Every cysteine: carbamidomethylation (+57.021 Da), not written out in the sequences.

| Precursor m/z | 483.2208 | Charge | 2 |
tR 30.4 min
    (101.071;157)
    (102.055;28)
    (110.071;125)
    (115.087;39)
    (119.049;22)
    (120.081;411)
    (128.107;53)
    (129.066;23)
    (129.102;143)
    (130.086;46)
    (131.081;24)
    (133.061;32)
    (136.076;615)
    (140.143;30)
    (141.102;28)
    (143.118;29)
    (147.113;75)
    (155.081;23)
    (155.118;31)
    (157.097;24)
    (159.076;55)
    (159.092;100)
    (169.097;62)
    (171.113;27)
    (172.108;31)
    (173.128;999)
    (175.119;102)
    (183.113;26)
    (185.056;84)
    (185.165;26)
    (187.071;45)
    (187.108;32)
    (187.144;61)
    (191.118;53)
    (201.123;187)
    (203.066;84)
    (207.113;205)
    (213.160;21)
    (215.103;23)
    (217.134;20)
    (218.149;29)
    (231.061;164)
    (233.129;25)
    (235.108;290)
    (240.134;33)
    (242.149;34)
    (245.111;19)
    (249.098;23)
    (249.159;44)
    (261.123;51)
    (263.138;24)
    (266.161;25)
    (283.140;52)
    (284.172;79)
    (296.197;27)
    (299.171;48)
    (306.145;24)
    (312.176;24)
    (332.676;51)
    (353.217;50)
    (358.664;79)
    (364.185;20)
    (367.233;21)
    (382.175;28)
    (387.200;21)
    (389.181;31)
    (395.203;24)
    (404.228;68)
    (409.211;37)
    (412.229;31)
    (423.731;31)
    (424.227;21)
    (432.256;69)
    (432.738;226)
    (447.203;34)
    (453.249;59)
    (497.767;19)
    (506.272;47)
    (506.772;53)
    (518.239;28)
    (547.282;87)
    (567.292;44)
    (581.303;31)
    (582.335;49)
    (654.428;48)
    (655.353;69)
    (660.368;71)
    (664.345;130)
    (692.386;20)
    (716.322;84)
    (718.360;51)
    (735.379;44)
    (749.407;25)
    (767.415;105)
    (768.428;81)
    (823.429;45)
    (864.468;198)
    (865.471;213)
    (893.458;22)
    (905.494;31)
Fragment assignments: 147.113 = y1+; 218.149 = y2+; 404.228 = y3+; 567.292 = y4+; 664.345 = y5+; 332.676 = y5++; 735.379 = y6+; 231.061 = b2+; 129.102 = y1-H2O+; 130.086 = y1-NH3+; 201.123 = y2-NH3+; 387.200 = y3-NH3+; 718.360 = y6-NH3+; 203.066 = a2+; 447.203 = internal PYW; 518.239 = internal APYW; 136.076 = immonium Y; 159.092 = immonium W
Leading candidate: DDAPYWAK, 0.99
Formula: C45H60N10O14
Share of listed intensity explained: 25%
From protein: Conserved protein (Rv3369, O50398)
Position in protein: 103-110
Order not fixed by the main ion series: none
Looks chimeric with: TVYAFPGQGIQHK (3+), giving 284.172 = y2+; 364.185 = b3+; 412.229 = y3+; 582.335 = y5+; 767.415 = y7+; 864.468 = y8+

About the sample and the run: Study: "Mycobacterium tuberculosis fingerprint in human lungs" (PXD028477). Species listed for the study: Homo sapiens and Mycobacterium tuberculosis H37Rv. Recorded for this sample: material: exhaled breath condensate; extract: total protein, trypsin digest. The proteins were cleaved with trypsin. The instrument in this experiment was Q Exactive HF-X.